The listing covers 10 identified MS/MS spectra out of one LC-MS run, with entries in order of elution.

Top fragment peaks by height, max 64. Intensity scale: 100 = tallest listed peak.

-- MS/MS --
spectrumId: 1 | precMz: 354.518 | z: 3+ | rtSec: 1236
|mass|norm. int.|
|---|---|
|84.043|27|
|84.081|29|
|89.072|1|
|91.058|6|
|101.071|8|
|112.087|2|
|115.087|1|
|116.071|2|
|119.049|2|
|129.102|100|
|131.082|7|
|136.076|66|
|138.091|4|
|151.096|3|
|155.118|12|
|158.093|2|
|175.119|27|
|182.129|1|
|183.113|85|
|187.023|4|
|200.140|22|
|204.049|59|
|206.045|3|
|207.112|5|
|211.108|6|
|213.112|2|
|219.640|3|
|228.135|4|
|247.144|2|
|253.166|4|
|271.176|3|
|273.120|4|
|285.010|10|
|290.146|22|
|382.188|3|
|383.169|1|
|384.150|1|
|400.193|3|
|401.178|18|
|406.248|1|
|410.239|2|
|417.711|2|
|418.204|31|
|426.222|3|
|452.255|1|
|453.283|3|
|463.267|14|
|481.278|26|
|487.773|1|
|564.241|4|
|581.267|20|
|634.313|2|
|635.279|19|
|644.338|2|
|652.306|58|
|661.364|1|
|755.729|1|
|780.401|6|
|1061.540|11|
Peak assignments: y1 (175.119), y2 (290.146), y3 (418.204), y4 (581.267), y5 (652.306), y6 (780.401), y7²⁺ (426.222), b2 (211.108), b4 (410.239), b5 (481.278), b6 (644.338), y1-NH3 (158.093), y2-NH3 (273.120), y3-H2O (400.193), y3-NH3 (401.178), y4-NH3 (564.241), y5-NH3 (635.279), y6-NH3²⁺ (382.188), y7-NH3²⁺ (417.711), b5-H2O (463.267), a1 (84.043), a2 (183.113), a5 (453.283), prec (1061.540), int(AK) (200.140), int(AKA) (271.176), immonium K-NH3 (84.081), immonium Q (101.071), immonium R-NH3 (112.087), immonium Y (136.076)
Likeliest peptide: [Gln->pyro-Glu]-QVAKAYQDR
Assignment confidence: high
Lower-ranked matches: none found
Order taken from the database: Q1-V2

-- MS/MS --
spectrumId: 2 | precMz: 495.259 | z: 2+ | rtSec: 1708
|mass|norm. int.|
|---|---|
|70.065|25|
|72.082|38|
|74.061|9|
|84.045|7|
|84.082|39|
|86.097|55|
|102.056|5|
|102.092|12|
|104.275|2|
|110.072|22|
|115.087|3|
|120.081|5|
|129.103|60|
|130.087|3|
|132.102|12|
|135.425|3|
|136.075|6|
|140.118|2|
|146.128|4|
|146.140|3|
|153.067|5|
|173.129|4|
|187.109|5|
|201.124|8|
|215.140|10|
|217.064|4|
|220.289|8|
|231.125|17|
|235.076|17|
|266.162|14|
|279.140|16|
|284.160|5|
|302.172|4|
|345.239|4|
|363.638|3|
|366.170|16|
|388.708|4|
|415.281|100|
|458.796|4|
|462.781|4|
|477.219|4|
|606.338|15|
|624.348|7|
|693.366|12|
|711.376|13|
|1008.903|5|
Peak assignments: y1 (132.102), y2 (279.140), y3 (366.170), b2 (266.162), b6 (624.348), b7 (711.376), y2-CH4SO (215.140), y3-CH4SO (302.172), b6-H2O (606.338), b7-H2O (693.366), immonium V (72.082), immonium T (74.061), immonium K-NH3 (84.082), immonium L/I (86.097), immonium H (110.072)
Likeliest peptide: KHSATVSM[Oxidation]L
Assignment confidence: high
Lower-ranked matches: none found
Order taken from the database: K1-H2, S3-V6

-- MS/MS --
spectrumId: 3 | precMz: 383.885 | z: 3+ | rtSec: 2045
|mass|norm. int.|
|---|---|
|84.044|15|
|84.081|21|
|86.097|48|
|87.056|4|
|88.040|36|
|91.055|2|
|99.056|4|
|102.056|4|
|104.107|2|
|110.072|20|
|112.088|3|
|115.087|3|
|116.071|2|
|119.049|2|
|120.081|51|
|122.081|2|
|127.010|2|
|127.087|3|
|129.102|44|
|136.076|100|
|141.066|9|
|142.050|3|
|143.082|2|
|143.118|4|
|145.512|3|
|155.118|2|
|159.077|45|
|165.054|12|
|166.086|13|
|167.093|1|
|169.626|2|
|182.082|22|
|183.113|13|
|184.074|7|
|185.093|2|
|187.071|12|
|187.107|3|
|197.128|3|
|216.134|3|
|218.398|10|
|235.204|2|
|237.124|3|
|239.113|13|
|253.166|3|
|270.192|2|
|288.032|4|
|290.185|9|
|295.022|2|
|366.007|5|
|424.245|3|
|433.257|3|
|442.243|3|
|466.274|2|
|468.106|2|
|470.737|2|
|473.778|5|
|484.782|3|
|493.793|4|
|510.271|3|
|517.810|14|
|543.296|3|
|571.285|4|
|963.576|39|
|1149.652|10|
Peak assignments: y1 (182.082), y3 (466.274), y4²⁺ (290.185), y7 (963.576), y8²⁺ (517.810), b2 (187.071), b4 (442.243), b5 (571.285), b8²⁺ (484.782), y6-NH3²⁺ (424.245), y7-NH3²⁺ (473.778), a1 (88.040), a2 (159.077), int(IR) (270.192), immonium E-H2O (84.044), immonium K-NH3 (84.081), immonium L/I (86.097), immonium E (102.056), immonium R-NH3 (112.088), immonium Y (136.076)
Likeliest peptide: DAVREIRKY
Assignment confidence: high
Lower-ranked matches: none found
Order taken from the database: V3-R4, R7-K8

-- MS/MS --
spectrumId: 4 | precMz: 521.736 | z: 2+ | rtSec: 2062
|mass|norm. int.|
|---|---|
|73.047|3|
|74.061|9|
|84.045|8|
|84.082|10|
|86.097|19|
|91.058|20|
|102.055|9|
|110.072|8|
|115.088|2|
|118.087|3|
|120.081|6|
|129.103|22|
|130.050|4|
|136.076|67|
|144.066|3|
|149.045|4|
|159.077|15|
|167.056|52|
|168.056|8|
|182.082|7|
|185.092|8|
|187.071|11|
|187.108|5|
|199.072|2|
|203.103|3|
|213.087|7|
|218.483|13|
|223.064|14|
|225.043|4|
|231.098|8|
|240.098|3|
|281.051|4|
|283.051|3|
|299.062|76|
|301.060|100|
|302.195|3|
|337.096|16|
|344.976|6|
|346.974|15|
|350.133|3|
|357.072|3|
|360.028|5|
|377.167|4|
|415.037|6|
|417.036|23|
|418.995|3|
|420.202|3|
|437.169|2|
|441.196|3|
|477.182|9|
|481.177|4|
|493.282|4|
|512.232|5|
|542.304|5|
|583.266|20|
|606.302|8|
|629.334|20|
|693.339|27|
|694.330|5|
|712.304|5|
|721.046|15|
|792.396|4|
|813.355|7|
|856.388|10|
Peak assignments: y1 (118.087), y6 (606.302), y7 (693.339), y8 (856.388), b2 (187.071), b3 (350.133), b4 (437.169), y6-CH4SO (542.304), y7-CH4SO (629.334), y8-CH4SO (792.396), a2 (159.077), immonium Y (136.076)
Likeliest peptide: DAYSGRM[Oxidation]AGV
Assignment confidence: fairly high
Lower-ranked matches: none found
Order taken from the database: D1-A2, G5-G9

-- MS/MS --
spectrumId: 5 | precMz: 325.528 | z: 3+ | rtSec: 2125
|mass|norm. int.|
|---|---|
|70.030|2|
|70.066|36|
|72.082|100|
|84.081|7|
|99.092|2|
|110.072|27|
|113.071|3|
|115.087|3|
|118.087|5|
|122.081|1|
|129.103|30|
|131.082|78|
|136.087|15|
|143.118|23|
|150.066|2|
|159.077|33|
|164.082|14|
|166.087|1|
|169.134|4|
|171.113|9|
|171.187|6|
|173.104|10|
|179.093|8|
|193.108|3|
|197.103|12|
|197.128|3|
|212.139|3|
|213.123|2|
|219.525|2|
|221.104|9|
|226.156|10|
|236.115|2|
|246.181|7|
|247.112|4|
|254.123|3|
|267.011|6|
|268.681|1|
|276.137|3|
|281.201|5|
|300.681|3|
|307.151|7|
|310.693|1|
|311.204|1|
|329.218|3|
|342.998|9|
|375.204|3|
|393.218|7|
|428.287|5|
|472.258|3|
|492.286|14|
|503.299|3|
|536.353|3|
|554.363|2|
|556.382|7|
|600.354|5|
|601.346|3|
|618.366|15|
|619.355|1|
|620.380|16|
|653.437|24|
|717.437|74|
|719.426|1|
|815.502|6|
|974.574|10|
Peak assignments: y1 (118.087), y2 (246.181), y3 (393.218), y4 (492.286), y5 (620.380), y5²⁺ (310.693), y6 (717.437), b2 (159.077), y3-CH4SO (329.218), y3-H2O (375.204), y4-CH4SO (428.287), y5-CH4SO (556.382), y6-CH4SO (653.437), a2 (131.082), prec (974.574), int(AV-CO) (143.118), int(VP-CO) (169.134), int(AV) (171.113), int(VP) (197.128), int(PK) (226.156), int(VM[Oxidation]) (247.112), int(M[Oxidation]K) (276.137), int(PKVM[Oxidation]) (472.258), int(KVM[Oxidation]K) (503.299), int(PKVM[Oxidation]K) (600.354), immonium P (70.066), immonium V (72.082), immonium K-NH3 (84.081)
Likeliest peptide: SAVPKVM[Oxidation]KV
Assignment confidence: high
Lower-ranked matches: none found
Order taken from the database: S1-A2

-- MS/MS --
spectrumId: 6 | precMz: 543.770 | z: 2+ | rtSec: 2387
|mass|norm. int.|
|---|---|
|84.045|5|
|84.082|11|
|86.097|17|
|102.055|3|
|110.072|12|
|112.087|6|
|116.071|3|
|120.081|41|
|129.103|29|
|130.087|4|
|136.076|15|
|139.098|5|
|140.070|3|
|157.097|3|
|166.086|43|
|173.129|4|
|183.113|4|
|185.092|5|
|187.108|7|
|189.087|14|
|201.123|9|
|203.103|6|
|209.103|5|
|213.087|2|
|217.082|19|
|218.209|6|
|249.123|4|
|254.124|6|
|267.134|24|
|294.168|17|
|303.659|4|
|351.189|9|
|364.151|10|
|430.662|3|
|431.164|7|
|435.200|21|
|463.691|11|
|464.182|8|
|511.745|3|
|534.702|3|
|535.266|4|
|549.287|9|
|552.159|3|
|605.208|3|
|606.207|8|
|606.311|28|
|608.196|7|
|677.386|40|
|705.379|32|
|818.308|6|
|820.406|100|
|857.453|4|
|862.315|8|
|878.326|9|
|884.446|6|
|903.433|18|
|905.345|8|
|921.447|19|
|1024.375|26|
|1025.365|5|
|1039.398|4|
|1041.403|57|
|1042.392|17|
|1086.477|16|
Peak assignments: y1 (166.086), y2 (267.134), b2 (294.168), b3 (351.189), b5 (549.287), b6 (606.311), b6²⁺ (303.659), b7 (705.379), b8 (820.406), b9 (921.447), y2-H2O (249.123), y3-H2O (364.151), a7 (677.386), int(GV-CO) (129.103), int(GV) (157.097), int(DT-CO) (189.087), int(DT) (217.082), immonium H (110.072), immonium R-NH3 (112.087), immonium F (120.081)
Likeliest peptide: RHGPTGVDTF
Assignment confidence: high
Lower-ranked matches: none found
Order taken from the database: R1-H2, P4-T5

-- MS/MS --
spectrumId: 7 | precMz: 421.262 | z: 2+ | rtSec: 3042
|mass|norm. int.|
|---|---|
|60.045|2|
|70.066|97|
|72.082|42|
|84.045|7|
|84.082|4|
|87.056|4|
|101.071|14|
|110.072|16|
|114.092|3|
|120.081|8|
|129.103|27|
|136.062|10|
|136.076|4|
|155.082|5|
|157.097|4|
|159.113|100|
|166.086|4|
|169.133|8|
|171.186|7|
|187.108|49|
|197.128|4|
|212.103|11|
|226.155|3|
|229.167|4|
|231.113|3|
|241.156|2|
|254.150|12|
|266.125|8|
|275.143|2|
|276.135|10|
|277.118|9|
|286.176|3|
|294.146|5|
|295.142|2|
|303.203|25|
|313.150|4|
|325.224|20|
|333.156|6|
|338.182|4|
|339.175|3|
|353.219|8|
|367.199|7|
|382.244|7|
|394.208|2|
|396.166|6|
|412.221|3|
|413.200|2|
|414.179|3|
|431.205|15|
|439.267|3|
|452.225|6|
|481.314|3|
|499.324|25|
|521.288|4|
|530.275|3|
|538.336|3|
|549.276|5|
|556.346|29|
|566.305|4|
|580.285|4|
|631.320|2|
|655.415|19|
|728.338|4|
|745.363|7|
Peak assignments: y3 (303.203), y5 (499.324), y6 (556.346), y7 (655.415), b2 (187.108), b3 (286.176), y2-H2O (157.097), a1 (60.045), a2 (159.113), int(GP) (155.082), int(PV-CO) (169.133), int(PV) (197.128), int(VGP) (254.150), int(PVK) (325.224), int(VVGP) (353.219), int(GPVK) (382.244), immonium P (70.066), immonium V (72.082), immonium K-NH3 (84.082)
Likeliest peptide: SVVGPVKGV
Assignment confidence: high
Lower-ranked matches: none found
Order taken from the database: S1-V2, P5-V6, K7-V9

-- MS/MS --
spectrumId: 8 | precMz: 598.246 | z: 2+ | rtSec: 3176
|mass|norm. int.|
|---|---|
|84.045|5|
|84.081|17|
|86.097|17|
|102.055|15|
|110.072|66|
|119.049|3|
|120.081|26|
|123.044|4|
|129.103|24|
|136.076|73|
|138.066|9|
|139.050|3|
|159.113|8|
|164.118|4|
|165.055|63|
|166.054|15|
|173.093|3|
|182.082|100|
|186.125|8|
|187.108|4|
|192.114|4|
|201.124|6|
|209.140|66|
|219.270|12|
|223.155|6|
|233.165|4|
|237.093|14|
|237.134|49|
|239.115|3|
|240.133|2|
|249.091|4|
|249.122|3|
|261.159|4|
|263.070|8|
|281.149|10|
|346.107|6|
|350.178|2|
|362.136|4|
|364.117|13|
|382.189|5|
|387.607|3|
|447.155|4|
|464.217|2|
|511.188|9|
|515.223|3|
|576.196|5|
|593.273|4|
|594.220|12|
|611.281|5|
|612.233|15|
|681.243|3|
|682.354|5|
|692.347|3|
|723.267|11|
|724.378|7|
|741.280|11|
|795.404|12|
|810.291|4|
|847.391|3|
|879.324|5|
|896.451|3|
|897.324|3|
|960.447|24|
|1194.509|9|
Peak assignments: y1 (182.082), y2 (281.149), b2 (249.122), b4 (511.188), b5 (612.233), b6 (741.280), b5-H2O (594.220), b6-H2O (723.267), b7-H2O (810.291), b8-H2O (897.324), int(TM[Oxidation]D-H2O) (346.107), int(TM[Oxidation]D) (364.117), immonium E-H2O (84.045), immonium E (102.055), immonium F (120.081), immonium Y (136.076)
Likeliest peptide: FTM[Oxidation]DTESSVY
Assignment confidence: high
Lower-ranked matches: none found
Order taken from the database: F1-T2, M3-D4

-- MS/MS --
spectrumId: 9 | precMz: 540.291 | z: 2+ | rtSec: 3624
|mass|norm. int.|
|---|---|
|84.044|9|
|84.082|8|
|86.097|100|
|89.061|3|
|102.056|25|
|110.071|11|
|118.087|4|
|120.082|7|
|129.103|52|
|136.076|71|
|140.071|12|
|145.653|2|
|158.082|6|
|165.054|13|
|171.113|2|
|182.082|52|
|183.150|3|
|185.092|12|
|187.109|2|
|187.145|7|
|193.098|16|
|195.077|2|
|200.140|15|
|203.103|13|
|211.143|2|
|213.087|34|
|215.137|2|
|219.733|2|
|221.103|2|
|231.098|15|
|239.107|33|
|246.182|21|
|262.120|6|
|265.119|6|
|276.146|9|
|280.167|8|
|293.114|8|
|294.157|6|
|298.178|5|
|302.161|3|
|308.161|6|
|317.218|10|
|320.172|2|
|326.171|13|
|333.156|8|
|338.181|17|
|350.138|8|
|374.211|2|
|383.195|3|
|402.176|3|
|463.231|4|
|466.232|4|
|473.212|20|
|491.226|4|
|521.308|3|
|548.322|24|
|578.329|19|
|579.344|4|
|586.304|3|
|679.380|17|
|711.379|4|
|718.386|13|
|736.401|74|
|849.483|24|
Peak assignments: y1 (118.087), y2 (246.182), y3 (317.218), y5 (521.308), y6 (578.329), y7 (679.380), y8 (736.401), y9 (849.483), b2 (231.098), y8-H2O (718.386), b2-H2O (213.087), b3-H2O (326.171), b4-H2O (383.195), a1 (102.056), a2 (203.103), int(IG) (171.113), int(TI-CO) (187.145), int(AK) (200.140), int(TI) (215.137), int(GGF) (262.120), int(GGFA) (333.156), immonium E-H2O (84.044), immonium K-NH3 (84.082), immonium L/I (86.097), immonium F (120.082)
Likeliest peptide: ETIGTGGFAKV
Assignment confidence: high
Lower-ranked matches: none found
Order taken from the database: E1-T2, G7-F8

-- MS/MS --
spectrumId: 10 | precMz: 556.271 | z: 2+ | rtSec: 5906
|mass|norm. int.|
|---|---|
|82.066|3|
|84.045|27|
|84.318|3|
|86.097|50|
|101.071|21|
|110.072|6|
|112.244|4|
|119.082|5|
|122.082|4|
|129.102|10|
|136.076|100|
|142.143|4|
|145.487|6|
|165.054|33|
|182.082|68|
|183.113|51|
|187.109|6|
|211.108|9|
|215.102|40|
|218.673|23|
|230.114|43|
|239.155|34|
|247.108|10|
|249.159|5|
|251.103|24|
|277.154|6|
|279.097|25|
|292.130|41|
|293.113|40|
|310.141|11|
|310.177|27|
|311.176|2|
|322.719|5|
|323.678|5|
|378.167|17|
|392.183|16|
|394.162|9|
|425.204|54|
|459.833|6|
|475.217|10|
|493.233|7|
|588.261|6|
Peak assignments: y1 (182.082), y2 (310.141), b2 (211.108), b3 (310.177), b4 (425.204), y2-H2O (292.130), y2-NH3 (293.113), y3-NH3 (394.162), a1 (84.045), a2 (183.113), int(VD-CO) (187.109), int(VD) (215.102), int(TQ) (230.114), int(YL-CO) (249.159), int(DY-CO) (251.103), int(YL) (277.154), int(DY) (279.097), int(VDY) (378.167), int(DYL) (392.183), int(DYLT) (493.233), immonium L/I (86.097), immonium Q (101.071), immonium Y (136.076)
Likeliest peptide: [Gln->pyro-Glu]-QVVDYLTQY
Assignment confidence: high
Lower-ranked matches: none found
Order taken from the database: Q1-V2, Y5-T7

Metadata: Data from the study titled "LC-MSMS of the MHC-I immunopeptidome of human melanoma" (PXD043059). The biological material was derived from Homo sapiens. The study maps the MHC class I immunopeptidome of human melanoma to identify tumor antigens for immunotherapy. HLA class I-bound peptides were immunopurified and sequenced by LC-MS/MS, and the peptides were identified against sample-specific databases built from RNA-sequencing. The deposited runs come from several melanoma samples (cell lines or tumor tissues), each injected once or twice, with no treatment groups. Recorded for this sample: extract: MHC class I immunoprecipitated peptides. These are peptides measured without any protease digest. Measurements were performed with orbitrap as the instrument.